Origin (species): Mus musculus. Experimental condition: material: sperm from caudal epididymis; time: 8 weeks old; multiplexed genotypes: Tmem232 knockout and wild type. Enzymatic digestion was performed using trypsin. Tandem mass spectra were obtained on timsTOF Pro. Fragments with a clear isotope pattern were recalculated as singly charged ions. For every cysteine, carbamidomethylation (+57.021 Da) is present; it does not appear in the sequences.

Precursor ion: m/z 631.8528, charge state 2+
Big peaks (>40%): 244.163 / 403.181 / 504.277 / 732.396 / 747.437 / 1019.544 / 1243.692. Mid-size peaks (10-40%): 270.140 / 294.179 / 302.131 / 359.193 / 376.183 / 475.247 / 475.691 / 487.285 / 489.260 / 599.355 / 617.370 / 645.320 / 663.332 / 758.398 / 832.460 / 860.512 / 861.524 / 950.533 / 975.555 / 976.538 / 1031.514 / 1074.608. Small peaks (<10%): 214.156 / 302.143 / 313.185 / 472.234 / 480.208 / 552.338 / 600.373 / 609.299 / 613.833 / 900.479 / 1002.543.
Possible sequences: {"TSVDIFIKDPK": "99%"}
PTMs: none
Calculated mass: 1261.6918 Da
Precursor mass error: -0.6 ppm
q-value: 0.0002
Protein match: CD109 antigen (Cd109, Q8R422)
Protein positions: 161-171
Ion assignments: 244.163 (y2), 270.140 (b3-H2O), 302.131 (SVD internal), 359.193 (y3), 376.183 (DIF internal), 403.181 (b4), 487.285 (y4), 504.277 (FIKD internal), 600.373 (y5), 645.320 (b6-H2O), 663.332 (b6), 747.437 (y6), 758.398 (b7-H2O), 860.512 (y7), 975.555 (y8), 1019.544 (b9), 1074.608 (y9)